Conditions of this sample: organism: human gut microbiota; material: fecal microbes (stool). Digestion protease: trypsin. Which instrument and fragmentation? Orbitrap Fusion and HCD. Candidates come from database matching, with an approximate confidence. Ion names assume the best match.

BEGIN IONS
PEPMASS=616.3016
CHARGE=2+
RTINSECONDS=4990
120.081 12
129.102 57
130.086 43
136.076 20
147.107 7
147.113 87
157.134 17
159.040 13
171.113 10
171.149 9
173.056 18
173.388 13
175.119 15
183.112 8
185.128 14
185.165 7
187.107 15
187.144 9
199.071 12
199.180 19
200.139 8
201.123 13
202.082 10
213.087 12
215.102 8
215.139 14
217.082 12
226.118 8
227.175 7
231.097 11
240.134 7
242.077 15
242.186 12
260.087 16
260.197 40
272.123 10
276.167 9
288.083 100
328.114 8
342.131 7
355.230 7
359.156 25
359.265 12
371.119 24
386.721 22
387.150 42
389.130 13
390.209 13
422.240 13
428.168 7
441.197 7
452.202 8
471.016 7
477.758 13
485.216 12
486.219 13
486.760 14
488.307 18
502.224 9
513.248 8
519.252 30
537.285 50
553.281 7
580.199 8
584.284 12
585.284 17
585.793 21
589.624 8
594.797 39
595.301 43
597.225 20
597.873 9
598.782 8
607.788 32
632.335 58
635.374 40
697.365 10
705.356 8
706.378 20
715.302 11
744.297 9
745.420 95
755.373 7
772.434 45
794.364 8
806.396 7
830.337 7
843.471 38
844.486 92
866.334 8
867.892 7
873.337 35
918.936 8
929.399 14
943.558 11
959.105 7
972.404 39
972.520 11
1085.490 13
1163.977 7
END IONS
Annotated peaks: {"y(1)": 147.113, "y(2)": 260.197, "y(3)": 359.265, "y(4)": 488.307, "y(5)": 635.374, "y(6)": 772.434, "y(6)^2+": 386.721, "y(7)": 843.471, "y(7)^2+": 422.240, "y(8)": 972.520, "y(8)^2+": 486.760, "y(9)^2+": 537.285, "b(1)": 159.040, "b(2)": 260.087, "b(3)": 389.130, "b(5)": 597.225, "b(6)": 744.297, "b(7)": 873.337, "b(8)": 972.404, "b(9)": 1085.490, "y(1)-H2O": 129.102, "y(1)-NH3": 130.086, "y(2)-H2O": 242.186, "y(8)-H2O^2+": 477.758, "b(2)-H2O": 242.077, "b(3)-H2O": 371.119, "b(7)-H2O^2+": 428.168, "precursor-NH3^2+": 607.788, "internal EAHF": 485.216, "internal HFEV": 513.248, "imm(F)": 120.081}
Rank 1: (+43.01)-DTEAHFEVLK [80%]; alternatively another sequence or form [20%]
Measured neutral mass: 1230.589 Da